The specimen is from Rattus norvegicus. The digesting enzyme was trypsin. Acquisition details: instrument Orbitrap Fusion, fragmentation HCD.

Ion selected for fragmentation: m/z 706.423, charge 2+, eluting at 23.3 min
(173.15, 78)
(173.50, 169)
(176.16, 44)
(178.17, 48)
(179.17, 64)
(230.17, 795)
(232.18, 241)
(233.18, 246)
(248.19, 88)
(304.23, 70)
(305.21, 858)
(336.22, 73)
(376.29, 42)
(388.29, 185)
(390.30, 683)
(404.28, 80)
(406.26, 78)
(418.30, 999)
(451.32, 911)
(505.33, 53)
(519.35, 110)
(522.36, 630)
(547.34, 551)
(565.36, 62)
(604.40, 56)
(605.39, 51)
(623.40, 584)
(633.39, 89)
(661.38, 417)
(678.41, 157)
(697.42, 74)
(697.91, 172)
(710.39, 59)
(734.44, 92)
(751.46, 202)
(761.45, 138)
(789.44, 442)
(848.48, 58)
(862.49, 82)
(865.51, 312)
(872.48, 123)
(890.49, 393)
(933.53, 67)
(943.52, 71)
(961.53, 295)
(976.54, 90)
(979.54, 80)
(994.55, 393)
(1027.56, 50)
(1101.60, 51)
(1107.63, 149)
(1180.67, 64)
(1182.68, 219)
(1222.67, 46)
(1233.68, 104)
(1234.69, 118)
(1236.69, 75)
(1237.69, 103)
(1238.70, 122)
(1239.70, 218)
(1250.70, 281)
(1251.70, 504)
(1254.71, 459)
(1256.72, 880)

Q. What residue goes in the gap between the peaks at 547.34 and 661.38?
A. Observed 114.04, residue mass 114.04, matched to asparagine (N).

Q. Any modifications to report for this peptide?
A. Yes, the peptide carries a TMTpro tag on the N-terminus and a TMTpro tag on K7.

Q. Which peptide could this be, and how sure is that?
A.
- (+304.21)-IENQTAK(+304.21) (99%)

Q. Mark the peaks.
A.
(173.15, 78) ?
(173.50, 169) ?
(176.16, 44) ?
(178.17, 48) ?
(179.17, 64) ?
(230.17, 795) ?
(232.18, 241) ?
(233.18, 246) ?
(248.19, 88) ?
(304.23, 70) ?
(305.21, 858) whole tag
(336.22, 73) ?
(376.29, 42) ?
(388.29, 185) ?
(390.30, 683) a1
(404.28, 80) ?
(406.26, 78) ?
(418.30, 999) b1
(451.32, 911) y1
(505.33, 53) y2-NH3
(519.35, 110) a2
(522.36, 630) y2
(547.34, 551) b2
(565.36, 62) ?
(604.40, 56) ?
(605.39, 51) y3-H2O
(623.40, 584) y3
(633.39, 89) a3
(661.38, 417) b3
(678.41, 157) ?
(697.42, 74) parent-H2O^2+
(697.91, 172) parent-NH3^2+
(710.39, 59) ?
(734.44, 92) y4-NH3
(751.46, 202) y4
(761.45, 138) a4
(789.44, 442) b4
(848.48, 58) y5-NH3
(862.49, 82) a5
(865.51, 312) y5
(872.48, 123) b5-H2O
(890.49, 393) b5
(933.53, 67) a6
(943.52, 71) b6-H2O
(961.53, 295) b6
(976.54, 90) y6-H2O
(979.54, 80) ?
(994.55, 393) y6
(1027.56, 50) ?
(1101.60, 51) ?
(1107.63, 149) ?
(1180.67, 64) ?
(1182.68, 219) ?
(1222.67, 46) ?
(1233.68, 104) ?
(1234.69, 118) ?
(1236.69, 75) ?
(1237.69, 103) ?
(1238.70, 122) ?
(1239.70, 218) ?
(1250.70, 281) ?
(1251.70, 504) ?
(1254.71, 459) ?
(1256.72, 880) ?

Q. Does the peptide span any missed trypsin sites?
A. None.